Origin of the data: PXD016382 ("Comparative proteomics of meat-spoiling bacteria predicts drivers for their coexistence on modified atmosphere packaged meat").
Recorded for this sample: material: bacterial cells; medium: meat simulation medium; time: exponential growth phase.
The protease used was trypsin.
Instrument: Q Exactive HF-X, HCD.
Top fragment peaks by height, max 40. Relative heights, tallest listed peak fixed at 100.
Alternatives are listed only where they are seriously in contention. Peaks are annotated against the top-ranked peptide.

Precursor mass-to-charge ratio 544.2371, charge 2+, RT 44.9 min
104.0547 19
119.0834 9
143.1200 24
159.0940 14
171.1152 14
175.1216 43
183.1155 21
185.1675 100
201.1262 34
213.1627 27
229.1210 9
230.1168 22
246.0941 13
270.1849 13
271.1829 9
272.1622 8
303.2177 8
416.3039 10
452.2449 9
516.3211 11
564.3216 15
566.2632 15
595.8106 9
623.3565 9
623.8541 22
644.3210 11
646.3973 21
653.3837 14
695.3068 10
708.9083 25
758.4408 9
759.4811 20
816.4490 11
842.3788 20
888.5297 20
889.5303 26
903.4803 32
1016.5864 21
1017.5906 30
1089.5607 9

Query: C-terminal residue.
R = arginine.

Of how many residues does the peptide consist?
Residues: 8.

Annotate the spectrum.
y1+ (175.1216), y6+ (842.3788), immonium M (104.0547), y4+ (566.2632), b2+ (246.0941), y5+ (695.3068)

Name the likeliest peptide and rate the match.
MNFEEFDR
Confidence in the match: 99%
Probably co-isolated: EVVNTWSYHELVR/3 at m/z 544.62, with b2+ (229.1210), y4+ (516.3211), y5+ (653.3837), y6+ (816.4490), y7+ (903.4803), y8+ (1089.5607)